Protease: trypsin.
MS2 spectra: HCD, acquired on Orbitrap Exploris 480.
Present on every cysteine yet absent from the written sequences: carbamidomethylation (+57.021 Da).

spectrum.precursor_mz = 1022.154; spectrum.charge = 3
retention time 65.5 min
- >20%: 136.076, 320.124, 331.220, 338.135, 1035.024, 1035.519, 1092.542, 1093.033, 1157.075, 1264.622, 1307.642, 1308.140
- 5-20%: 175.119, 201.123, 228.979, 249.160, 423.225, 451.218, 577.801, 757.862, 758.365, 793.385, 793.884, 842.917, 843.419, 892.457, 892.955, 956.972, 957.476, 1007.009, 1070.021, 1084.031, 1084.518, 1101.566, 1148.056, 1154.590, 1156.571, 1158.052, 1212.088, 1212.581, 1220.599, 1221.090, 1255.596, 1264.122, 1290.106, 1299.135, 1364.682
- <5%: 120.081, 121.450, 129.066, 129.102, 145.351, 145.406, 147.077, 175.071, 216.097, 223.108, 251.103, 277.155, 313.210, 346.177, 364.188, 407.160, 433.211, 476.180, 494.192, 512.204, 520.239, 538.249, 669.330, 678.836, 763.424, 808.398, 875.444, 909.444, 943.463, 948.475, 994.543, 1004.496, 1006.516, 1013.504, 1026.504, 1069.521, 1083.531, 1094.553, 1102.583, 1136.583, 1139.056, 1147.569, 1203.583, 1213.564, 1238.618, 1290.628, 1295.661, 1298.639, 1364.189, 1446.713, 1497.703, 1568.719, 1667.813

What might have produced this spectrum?
SSYISSQQDGVEVVAGTSDYVEFLGDRR [confident]

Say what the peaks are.
136.08 → immonium Y
1308.14 → y24++ isotope
1035.52 → y19++ isotope
320.12 → b3-H2O+
1035.02 → y19++
1264.62 → y23++ isotope
338.14 → b3+
1307.64 → y24++
1157.08 → y21++ isotope
331.22 → y2+
1092.54 → y20++
1212.58 → y22-NH3++ isotope
957.48 → y17++ isotope
1148.06 → y21-NH3++
1264.12 → y23++
1156.57 → y21++
175.12 → y1+
1299.14 → y24-NH3++
249.16 → internal YI-CO
793.88 → y14++ isotope
843.42 → y15++ isotope
1154.59 → y9+
793.39 → y14++
892.46 → y7+
956.97 → y17++
1212.09 → y22-NH3++
842.92 → y15++
451.22 → b4+
758.37 → y13++ isotope
1007.01 → y18++ isotope
1084.03 → y20-NH3++
423.23 → a4+
201.12 → internal IS
757.86 → y13++
1220.60 → y22++
577.80 → y9++
1255.60 → y23-NH3++
1006.52 → y18++
277.16 → internal YI
364.19 → internal SYI
175.07 → b2+
538.25 → b5+
1497.70 → y13-NH3+
763.42 → y6+
147.08 → a2+
1083.53 → y20-H2O++
1568.72 → y14-NH3+
1026.50 → y19-NH3++
216.10 → internal SQ
520.24 → b5-H2O+
1364.19 → y25++
313.21 → y2-H2O+
1147.57 → y21-H2O++
1298.64 → y24-H2O++
1136.58 → y9-H2O+
875.44 → y7-NH3+
251.10 → internal SY
120.08 → immonium F
948.48 → y17-NH3++
346.18 → internal SYI-H2O
223.11 → internal SY-CO
1667.81 → y15-NH3+
678.84 → y11++
129.07 → internal AG
433.21 → b4-H2O+

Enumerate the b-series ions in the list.
b2, b3, b4 and b5.

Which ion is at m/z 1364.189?
m/z 1364.189: y25++, the last 25 residues (ISSQQDGVEVVAGTSDYVEFLGDRR), charge 2+.

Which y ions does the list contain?
y1, y2, y6, y7, y9, y11, y13, y14, y15, y17, y18, y19, y20, y21, y22, y23, y24 and y25.